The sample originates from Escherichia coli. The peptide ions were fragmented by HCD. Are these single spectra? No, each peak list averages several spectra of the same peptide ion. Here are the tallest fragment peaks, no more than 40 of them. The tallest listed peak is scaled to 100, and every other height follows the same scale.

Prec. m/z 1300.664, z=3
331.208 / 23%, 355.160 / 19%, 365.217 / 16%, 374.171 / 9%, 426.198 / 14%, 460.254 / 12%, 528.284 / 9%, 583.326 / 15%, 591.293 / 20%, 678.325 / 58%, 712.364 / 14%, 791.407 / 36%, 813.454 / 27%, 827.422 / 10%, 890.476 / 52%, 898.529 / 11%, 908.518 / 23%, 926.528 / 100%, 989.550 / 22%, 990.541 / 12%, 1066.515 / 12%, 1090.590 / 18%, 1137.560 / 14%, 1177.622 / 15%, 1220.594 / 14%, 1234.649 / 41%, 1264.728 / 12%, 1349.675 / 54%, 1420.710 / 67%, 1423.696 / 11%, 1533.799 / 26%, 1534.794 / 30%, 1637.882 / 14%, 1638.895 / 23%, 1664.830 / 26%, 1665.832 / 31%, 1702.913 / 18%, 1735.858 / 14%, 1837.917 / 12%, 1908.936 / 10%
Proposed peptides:
#1 ALPTYGPLLPAAVTSAN(deam)PQEATAMLADGSTVVLSMEGVR | almost certain
Modifications: deamidation on N17
Formula: C170H279N43O57S2
Monoisotopic mass: 3898.9696 Da
Share of listed intensity explained: 83%
Backbone bonds with an ion: 18 of 38
Fragment annotation:
y3 331.21
PQE internal 355.16
b4-H2O 365.22
PQEA internal 426.20
y4 460.25
b5-H2O 528.28
y5 591.29
y6 678.33
y7 791.41
b8 813.45
y8 890.48
a9 898.53
b9-H2O 908.52
b9 926.53
y9 989.55
y9 isotope 990.54
y10 1090.59
y11 1177.62
y12 1234.65
b13 1264.73
y13 1349.68
y14 1420.71
y15 1533.80
y15 isotope 1534.79
b17 1638.90
y16 1664.83
y16 isotope 1665.83